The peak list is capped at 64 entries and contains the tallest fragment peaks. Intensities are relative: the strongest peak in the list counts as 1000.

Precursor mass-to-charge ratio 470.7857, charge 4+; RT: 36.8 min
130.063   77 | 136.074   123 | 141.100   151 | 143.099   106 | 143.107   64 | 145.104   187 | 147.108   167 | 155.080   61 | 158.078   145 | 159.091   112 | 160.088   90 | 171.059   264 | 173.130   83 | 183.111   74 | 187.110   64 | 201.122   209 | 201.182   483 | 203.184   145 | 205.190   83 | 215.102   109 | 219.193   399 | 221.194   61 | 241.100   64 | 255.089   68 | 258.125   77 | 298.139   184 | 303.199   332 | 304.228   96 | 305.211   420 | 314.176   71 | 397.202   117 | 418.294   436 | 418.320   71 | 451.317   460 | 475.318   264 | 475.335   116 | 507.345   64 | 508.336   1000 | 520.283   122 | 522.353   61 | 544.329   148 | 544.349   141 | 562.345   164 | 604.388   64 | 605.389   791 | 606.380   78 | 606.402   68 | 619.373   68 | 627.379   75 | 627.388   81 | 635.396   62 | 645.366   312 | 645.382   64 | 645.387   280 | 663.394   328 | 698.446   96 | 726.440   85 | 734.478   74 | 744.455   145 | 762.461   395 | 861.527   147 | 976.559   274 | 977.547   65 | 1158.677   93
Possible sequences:
1. (+304.21)-LGSTVVDLSVPGK(+304.21) | 0.99
Mods: an iTRAQ 8-plex tag on the N-terminus and an iTRAQ 8-plex tag on K13
Theoretical neutral mass: 1879.1240 Da
Intensity explained: 55%
Bond coverage: 10 of 12
Protein's organism: Mus musculus
Precursor neutral mass: 1879.114 Da
Order taken from the database: L8-V10
Identified fragments: 155.080 [PG internal] | 183.111 [TV-H2O internal] | 201.122 [TV internal] | 215.102 [VD internal] | 303.199 [y3++] | 305.211 [whole tag] | 418.294 [b1+] | 451.317 [y1+] | 475.318 [b2+] | 508.336 [y2+] | 544.329 [b3-H2O+] | 562.345 [b3+] | 605.389 [y3+] | 627.379 [precursor+++] | 635.396 [a4+] | 645.387 [b4-H2O+] | 663.394 [b4+] | 744.455 [b5-H2O+] | 762.461 [b5+] | 861.527 [b6+] | 976.559 [b7+] | 1158.677 [b9-H2O+]

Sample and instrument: Sample organism: Mus musculus. Sample details: material: cultured fibroblast cells; time: 24 h treatment; medium: DMEM with 10% fetal bovine serum; mixed in run: normal NIH-3T3 and Ras-transformed NIH-3T3 cells treated with vehicle (DMSO), geldanamycin, PU-H71 or pochoxime A. The digest was prepared with trypsin. The measurements were made on TripleTOF 5600.